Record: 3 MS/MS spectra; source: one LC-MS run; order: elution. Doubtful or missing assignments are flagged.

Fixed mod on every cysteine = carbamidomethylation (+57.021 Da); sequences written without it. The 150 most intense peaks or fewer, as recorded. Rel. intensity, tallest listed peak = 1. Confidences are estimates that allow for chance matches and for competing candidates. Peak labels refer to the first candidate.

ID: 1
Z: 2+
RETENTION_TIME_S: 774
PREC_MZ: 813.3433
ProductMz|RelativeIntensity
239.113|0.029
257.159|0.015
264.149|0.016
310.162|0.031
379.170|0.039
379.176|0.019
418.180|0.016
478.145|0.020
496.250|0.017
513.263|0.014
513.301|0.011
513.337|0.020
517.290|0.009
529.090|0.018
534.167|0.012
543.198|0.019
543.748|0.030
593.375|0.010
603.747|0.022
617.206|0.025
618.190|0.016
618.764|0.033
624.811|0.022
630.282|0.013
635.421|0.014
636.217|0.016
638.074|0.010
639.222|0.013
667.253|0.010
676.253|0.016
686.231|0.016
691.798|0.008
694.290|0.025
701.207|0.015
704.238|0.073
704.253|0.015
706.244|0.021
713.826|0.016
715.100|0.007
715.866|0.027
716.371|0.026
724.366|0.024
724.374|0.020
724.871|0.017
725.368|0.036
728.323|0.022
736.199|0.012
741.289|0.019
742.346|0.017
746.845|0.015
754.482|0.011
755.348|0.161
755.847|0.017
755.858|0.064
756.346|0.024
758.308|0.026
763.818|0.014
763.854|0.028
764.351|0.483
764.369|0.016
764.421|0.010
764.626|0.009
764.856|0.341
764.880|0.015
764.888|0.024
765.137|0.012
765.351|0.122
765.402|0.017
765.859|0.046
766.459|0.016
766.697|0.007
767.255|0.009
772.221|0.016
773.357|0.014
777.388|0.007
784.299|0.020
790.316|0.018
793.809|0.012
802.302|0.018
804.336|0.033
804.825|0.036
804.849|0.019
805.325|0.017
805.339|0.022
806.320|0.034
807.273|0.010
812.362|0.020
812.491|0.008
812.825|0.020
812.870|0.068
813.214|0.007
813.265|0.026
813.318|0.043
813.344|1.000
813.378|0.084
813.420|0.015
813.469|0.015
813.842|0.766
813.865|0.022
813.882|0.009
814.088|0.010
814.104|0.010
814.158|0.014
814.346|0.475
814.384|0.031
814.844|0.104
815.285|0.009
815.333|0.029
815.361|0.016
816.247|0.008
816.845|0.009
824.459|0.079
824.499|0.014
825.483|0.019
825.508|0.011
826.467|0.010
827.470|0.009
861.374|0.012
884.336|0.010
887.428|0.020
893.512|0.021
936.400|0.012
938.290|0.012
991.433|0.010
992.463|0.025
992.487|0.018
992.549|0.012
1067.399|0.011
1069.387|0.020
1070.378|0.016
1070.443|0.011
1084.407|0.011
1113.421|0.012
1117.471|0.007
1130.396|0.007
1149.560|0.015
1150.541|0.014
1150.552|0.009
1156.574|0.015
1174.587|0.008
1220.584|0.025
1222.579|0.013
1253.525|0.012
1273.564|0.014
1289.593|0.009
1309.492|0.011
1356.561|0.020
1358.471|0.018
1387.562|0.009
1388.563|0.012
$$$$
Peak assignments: y7 824.459, y11 1220.584, y12 +S(ph) 1387.562, y12++ 694.290, b2 +TH 239.113, b5 +S(ph)AG 534.167, b12++ 676.253, y2-H2O 257.159, y4-NH3 496.250, y12-H3PO4 1289.593, y13-H3PO4++ 713.826, b4-H3PO4 379.170, b6-H2O 617.206, b7-H3PO4 704.238, b12-H3PO4 1253.525, b12-H2O++ 667.253, prec-H3PO4++ 764.351, prec-H2O++ 804.336, prec-NH3++ 804.825, prec-NH3++ isotope 805.325, y12 isotope 1388.563
Proposed peptides:
* THS(ph)AGTS(ph)PTITHQK (75%)
* THS(ph)AGT(ph)SPTITHQK (20%)
Localization is not certain.
From protein: Insulin receptor substrate 1 (IRS1, P35568)

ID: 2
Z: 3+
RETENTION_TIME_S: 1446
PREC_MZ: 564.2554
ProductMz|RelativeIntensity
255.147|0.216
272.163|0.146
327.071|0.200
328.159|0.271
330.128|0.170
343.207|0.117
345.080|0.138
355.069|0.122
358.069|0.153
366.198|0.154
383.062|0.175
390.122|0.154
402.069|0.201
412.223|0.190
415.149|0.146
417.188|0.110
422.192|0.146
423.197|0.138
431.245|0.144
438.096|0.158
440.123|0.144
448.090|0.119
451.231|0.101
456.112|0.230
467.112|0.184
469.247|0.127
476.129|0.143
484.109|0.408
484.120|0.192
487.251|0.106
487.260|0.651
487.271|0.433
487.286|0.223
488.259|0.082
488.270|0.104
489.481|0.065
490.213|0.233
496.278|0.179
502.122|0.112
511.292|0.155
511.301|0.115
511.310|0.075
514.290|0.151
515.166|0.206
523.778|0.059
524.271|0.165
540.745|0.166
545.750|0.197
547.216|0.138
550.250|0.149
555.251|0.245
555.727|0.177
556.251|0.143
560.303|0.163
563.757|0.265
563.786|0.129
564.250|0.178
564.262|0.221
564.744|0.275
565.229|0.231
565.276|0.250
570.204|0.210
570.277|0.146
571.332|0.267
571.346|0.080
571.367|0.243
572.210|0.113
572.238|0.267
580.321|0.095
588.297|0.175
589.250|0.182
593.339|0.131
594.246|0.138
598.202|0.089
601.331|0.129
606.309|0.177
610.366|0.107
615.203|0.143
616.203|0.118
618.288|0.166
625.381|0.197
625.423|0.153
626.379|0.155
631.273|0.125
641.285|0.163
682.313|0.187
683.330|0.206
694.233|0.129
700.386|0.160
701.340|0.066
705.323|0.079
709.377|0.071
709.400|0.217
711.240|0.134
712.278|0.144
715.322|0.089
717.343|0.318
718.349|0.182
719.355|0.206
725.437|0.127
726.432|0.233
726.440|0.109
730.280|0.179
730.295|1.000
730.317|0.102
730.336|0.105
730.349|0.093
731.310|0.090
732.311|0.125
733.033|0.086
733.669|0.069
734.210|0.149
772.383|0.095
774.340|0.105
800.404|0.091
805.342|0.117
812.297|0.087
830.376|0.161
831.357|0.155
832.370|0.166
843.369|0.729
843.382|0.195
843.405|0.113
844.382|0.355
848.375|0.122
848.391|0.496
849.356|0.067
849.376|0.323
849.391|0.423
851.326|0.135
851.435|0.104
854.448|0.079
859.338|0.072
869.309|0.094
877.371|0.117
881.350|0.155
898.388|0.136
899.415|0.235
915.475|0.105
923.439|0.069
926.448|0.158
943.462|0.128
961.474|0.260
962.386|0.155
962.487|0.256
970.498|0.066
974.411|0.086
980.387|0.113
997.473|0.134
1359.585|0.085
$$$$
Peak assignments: y3 +APR 343.207, y6 +Y(ph)GS 730.295, y7 +L 843.382, y7++ 422.192, y8 +M 974.411, b4 487.260, b5 +T 588.297, b6 +E 717.343, b7 +M 848.375, b8 +L 961.474, b10++ +Y(ph)G 631.273, y2-NH3 255.147, y4-H2O 412.223, y6-H2O 712.278, b4-H2O 469.247, b5-H2O 570.277, b7-H2O 830.376, b7-NH3 831.357, b8-H2O 943.462, b9-NH3++ 594.246, a5 560.303, b6 isotope 718.349
Proposed peptides:
* KQTETEMLY(ph)GSAPR (99%)
Intensity explained: 19%
Backbone bonds with an ion: 7 of 13
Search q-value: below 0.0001
From protein: Protein regulator of cytokinesis 1 (PRC1, O43663)

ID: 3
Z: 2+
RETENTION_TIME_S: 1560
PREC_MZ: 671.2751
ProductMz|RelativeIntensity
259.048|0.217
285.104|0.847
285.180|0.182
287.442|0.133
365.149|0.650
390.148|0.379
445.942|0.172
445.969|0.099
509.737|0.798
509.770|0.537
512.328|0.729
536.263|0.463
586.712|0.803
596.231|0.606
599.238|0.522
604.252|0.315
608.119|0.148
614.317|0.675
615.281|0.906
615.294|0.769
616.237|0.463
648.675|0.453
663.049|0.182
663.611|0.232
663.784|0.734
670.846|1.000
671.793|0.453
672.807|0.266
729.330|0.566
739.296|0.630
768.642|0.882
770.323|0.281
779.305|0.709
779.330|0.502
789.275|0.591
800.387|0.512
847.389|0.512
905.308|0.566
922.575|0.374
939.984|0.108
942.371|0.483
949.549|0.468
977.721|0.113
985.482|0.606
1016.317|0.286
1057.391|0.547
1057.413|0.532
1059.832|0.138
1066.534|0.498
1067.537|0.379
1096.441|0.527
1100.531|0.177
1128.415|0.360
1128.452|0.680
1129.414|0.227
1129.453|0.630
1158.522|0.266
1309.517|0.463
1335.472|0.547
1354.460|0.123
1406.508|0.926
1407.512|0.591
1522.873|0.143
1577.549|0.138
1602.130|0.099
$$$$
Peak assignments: y2 +Y(ph)K 390.148, y4 +PE 616.237, y5 +Y 779.305, y6 +Y 942.371, y7 +D 1057.391, y8 +A 1128.415, y8 isotope 1129.414
Proposed peptides:
* NVADYYPEY(ph)K (85%)
Intensity explained: 11%
Backbone bonds with an ion: 6 of 9
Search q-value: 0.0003
From protein: V-type proton ATPase subunit d 1 (ATP6V0D1, P61421)

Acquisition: The sample analysed here came from Homo sapiens. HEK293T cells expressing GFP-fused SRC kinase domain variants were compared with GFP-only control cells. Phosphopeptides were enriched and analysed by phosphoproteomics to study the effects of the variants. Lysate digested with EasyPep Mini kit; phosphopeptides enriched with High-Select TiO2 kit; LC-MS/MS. Sample details: strain: HEK293T; material: cell lysate; extract: TiO2 phosphopeptide enrichment. The protein sample was treated with trypsin for digestion.